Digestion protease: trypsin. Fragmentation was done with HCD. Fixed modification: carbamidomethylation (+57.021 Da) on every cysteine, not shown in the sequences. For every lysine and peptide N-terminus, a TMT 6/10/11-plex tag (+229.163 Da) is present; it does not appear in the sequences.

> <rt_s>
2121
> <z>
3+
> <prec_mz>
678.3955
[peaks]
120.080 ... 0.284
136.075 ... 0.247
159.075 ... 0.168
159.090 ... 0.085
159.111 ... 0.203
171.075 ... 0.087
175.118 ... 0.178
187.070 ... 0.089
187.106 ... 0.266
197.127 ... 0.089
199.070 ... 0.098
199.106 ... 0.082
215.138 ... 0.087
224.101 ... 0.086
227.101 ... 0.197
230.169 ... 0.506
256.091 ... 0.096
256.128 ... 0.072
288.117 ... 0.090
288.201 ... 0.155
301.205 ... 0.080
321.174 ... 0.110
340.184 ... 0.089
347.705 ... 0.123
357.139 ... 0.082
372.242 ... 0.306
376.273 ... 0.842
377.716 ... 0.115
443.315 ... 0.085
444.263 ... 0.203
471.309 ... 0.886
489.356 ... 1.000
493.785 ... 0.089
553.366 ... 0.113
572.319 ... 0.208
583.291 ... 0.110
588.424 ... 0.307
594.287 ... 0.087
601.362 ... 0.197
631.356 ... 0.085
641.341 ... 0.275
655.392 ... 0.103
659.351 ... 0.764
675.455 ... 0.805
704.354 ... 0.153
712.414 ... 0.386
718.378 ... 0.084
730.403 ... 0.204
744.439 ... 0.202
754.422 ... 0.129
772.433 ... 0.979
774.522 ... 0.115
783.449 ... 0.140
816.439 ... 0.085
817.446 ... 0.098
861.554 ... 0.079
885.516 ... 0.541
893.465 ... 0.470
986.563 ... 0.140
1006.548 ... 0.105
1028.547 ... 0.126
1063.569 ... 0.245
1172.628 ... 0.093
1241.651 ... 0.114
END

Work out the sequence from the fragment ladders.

The 3+ precursor at m/z 678.3955 corresponds to a neutral mass of 2032.165 Da.

y ions, from the C-terminus, starting at water plus a proton (19.018):
y1 376.273: +357.255 = K(+229.16)
y2 489.356: +113.083 = L/I
y3 588.424: +99.068 = V
y4 675.455: +87.031 = S
y5 774.522: +99.067 = V
y6 861.554: +87.032 = S
What is left from the last y ion to MH+: 1171.62 = unidentified residues

Take a proton (1.007) as the start and read the b series from the N-terminus:
b2 444.263: +443.256 = tentatively D + V, after taking off the terminal +229.16, order unknown
b3 572.319: +128.056 = Q
b4 659.351: +87.032 = S
b5 772.433: +113.082 = L/I
b6 885.516: +113.083 = L/I
b7 986.563: +101.047 = T
b(n) 1172.628: +186.065 = tentatively W, or A + D, or E + G, order unknown

Combined: {443.256}QSLLT{186.065}SVSVLK. These steps give only the mass of each gap. L stands for leucine or isoleucine, which have the same mass.

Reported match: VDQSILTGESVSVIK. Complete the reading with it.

The gap of 443.256 is [+229.1629]-VD, calculated 443.258.
The gap of 186.065 is GE, calculated 186.064.
Its calculated mass is 2032.182 Da, and the precursor gives 2032.165.

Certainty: 0.99
Annotated peaks:
internal-TG: 159.075
internal-SV-CO: 159.111
internal-GE: 187.070
internal-SV: 187.106
internal-LT-H2O: 197.127
internal-LT: 215.138
whole tag: 230.169
internal-TGE: 288.117
y1: 376.273
b2: 444.263
y2: 489.356
b3: 572.319
y3: 588.424
a4: 631.356
b4-H2O: 641.341
b4: 659.351
y4: 675.455
a5: 744.439
b5-H2O: 754.422
b5: 772.433
y5: 774.522
y6: 861.554
b6: 885.516
b7: 986.563
b9: 1172.628
b10-H2O: 1241.651